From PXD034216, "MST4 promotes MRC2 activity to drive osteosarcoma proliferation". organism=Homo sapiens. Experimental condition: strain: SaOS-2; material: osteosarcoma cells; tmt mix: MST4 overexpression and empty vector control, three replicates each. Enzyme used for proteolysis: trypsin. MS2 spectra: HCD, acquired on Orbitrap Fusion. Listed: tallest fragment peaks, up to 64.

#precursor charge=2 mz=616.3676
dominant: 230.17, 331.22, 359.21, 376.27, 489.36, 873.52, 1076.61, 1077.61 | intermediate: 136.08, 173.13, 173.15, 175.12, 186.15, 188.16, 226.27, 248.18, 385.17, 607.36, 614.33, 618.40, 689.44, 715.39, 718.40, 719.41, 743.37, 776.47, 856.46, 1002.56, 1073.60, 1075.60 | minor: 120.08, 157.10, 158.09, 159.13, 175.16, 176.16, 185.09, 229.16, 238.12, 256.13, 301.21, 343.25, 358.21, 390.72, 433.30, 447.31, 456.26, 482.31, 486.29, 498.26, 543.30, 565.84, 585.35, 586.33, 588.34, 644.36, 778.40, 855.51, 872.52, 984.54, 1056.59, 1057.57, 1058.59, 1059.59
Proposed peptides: {"[+229.1629]-EPSAEIK[+229.1629]": "near certain"}
Modified residues: a TMT 6/10/11-plex tag on the N-terminus and a TMT 6/10/11-plex tag on K7
Molecular formula: C49[13C]8H96N10[15N]2O17
Theoretical neutral mass: 1230.7225 Da
Error: -1.5 ppm
Backbone bonds with an ion: 6 of 6
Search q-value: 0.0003
Species: Homo sapiens
Observed mass: 1230.721 Da
Residues whose order the peaks leave open: none
Assignments:
157.10	internal PS-28
185.09	internal PS
230.17	tag ion
238.12	internal PSA-18
256.13	internal PSA
331.22	a1
359.21	b1
376.27	y1
385.17	internal PSAE
456.26	b2
489.36	y2
498.26	internal PSAEI
543.30	b3
586.33	a4
607.36	precursor-18^2
614.33	b4
618.40	y3
689.44	y4
715.39	a5
743.37	b5
776.47	y5
855.51	y6-18
856.46	b6
873.52	y6